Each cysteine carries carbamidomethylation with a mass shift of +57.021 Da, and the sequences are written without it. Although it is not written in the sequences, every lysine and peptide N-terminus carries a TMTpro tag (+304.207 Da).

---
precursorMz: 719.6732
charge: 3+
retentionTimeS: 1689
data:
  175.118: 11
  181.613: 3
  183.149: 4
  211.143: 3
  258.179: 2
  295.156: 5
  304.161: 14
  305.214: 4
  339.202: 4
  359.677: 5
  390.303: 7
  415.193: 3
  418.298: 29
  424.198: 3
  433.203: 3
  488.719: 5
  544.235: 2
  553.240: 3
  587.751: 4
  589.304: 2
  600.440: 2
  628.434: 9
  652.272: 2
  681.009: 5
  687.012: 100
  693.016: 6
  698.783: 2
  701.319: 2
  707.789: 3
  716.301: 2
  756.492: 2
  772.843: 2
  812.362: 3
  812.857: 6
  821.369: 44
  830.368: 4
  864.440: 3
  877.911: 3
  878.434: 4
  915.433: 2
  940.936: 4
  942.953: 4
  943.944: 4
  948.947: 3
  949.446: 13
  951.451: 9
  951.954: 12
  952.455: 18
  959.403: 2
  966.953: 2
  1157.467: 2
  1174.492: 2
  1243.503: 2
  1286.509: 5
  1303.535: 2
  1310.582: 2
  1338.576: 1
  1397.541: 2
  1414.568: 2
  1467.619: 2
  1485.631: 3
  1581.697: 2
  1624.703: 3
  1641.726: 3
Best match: LPLQES[+79.9663]EEEEREER
Estimated probability: 99%
Elemental formula: C80[13C]7H143N22[15N]2O37P
Error: +0.9 ppm
Intensity explained: 70%
Cleavages seen: 11 of 13
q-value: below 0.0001
Protein match: Nuclear autoantigen Sp-100 (SP100, P23497)
Neutral mass: 2155.998 Da
Explained peaks:
mz,ion
175.118,y1
304.161,y2
433.203,y3
589.304,y4
295.156,y4++
359.677,y5++
424.198,y6++
488.719,y7++
553.240,y8++
418.298,b1
628.434,b3
756.492,b4
415.193,y3-H2O
701.319,y5-NH3
830.368,y6-NH3
959.403,y7-NH3
544.235,y8-H2O++
1174.492,y9-H3PO4
587.751,y9-H3PO4++
1303.535,y10-H3PO4
652.272,y10-H3PO4++
716.301,y11-H3PO4++
772.843,y12-H3PO4++
1641.726,y13-H3PO4
821.369,y13-H3PO4++
878.434,b12-H3PO4++
942.953,b13-H3PO4++
390.303,a1
600.440,a3
687.012,parent-H3PO4+++
183.149,int. PL-CO
211.143,int. PL
339.202,int. PLQ
305.214,cleaved tag

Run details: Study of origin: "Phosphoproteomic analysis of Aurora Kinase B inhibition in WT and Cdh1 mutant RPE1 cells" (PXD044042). This one is from Homo sapiens. Recorded for this sample: strain: RPE1; material: cells; tmt mix: wild type and Cdh1 mutant, barasertib and untreated. Cleavage enzyme: trypsin. Run on Orbitrap Eclipse, fragmented with HCD.